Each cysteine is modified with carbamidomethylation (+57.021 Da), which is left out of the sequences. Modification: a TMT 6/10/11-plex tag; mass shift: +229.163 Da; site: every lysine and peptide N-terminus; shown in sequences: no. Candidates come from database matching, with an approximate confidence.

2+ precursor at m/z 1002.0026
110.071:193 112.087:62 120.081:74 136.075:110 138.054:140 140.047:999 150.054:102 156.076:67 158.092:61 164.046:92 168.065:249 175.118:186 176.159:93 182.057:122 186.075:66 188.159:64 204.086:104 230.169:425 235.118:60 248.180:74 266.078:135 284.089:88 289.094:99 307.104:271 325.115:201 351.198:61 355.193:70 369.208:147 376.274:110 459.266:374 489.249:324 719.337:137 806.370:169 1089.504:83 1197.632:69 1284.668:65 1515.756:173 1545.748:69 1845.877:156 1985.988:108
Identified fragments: 175.118 y_1; 459.266 y_4; 1197.632 y_10; 1284.668 y_11; 489.249 b_3; 719.337 b_5; 806.370 b_6; 1089.504 b_8; 158.092 y_1-NH3; 112.087 R-NH3 immonium; 230.169 cleaved tag
Top hit: GSDTESPWLQVDLNGR, 0.90
Elemental formula: C83[13C]4H136N23[15N]O30
Theoretical neutral mass: 2001.9959 Da
Share of listed intensity explained: 31%
Backbone bonds with an ion: 6 of 15
Protein: Uncharacterized protein (NEMVEDRAFT_v1g210294, A7SCV1)
Protein positions: 312-327
Protein's organism: Nematostella vectensis
Precursor neutral mass: 2001.991 Da
Stretches of unproven order: G1-D3, T4-E5, P7-W8, L9-D12, L13-G15

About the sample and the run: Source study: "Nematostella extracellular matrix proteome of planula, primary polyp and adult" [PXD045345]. Sample origin: Nematostella vectensis. Sample conditions: material: decellularized mesoglea (extracellular matrix). Protease: trypsin. Recorded on Q Exactive.